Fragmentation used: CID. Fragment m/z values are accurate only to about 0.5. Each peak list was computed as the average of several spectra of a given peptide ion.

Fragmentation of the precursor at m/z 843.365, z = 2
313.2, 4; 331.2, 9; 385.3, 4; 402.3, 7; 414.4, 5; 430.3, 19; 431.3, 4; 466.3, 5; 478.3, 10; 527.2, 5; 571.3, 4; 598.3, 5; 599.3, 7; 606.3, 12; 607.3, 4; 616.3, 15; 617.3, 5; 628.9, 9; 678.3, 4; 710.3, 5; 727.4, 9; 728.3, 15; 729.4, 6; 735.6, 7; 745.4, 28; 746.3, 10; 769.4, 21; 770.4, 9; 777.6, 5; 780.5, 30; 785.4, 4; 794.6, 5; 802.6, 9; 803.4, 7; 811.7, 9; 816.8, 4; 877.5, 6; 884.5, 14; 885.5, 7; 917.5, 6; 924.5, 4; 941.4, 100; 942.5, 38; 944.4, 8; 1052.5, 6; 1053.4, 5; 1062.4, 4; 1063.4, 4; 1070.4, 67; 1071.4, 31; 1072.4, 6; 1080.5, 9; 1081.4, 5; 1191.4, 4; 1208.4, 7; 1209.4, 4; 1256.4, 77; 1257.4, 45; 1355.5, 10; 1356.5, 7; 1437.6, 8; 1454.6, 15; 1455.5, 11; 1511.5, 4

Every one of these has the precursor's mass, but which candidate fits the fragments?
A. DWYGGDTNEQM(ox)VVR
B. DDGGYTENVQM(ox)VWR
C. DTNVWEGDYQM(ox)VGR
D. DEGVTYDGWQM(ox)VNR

(C)

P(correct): 0.99
Peak annotations: 941.4: y8+ | 1256.4: y10+ | 1070.4: y9+ | 1257.4: y10+ iso1 | 942.5: y8+ iso1 | 1071.4: y9+ iso1 | 745.4: b6+ | 769.4: y6+ | 430.3: b4+ | 1454.6: b12+ | 728.3: b6-NH3+ | 616.3: b5+ | 884.5: y7+ | 606.3: y5+ | 1455.5: b12+ iso1 | 1355.5: b11+ | 478.3: y4+ | 746.3: b6+ iso1 | 1080.5: b9+ | 727.4: b6-H2O+ | 331.2: b3+ or y3+ | 628.9: y10++ | 770.4: y6+ iso1 | 1437.6: b12-NH3+ | 402.3: a4+ | 885.5: y7+ iso1 | 1356.5: b11+ iso1 | 1208.4: b10+ | 599.3: b5-NH3+ | 735.6: y12++ | 729.4: b6-NH3+ iso1 | 917.5: b8+ | 1081.4: b9+ iso1 | 617.3: b5+ iso1 | 598.3: b5-H2O+ | 431.3: b4+ iso1 | 678.3: y11++ | 1062.4: b9-H2O+ | 785.4: b7-NH3+ | 924.5: y8-NH3+ | 1191.4: b10-NH3+ | 1209.4: b10+ iso1 | 1511.5: b13+ | 607.3: y5+ iso1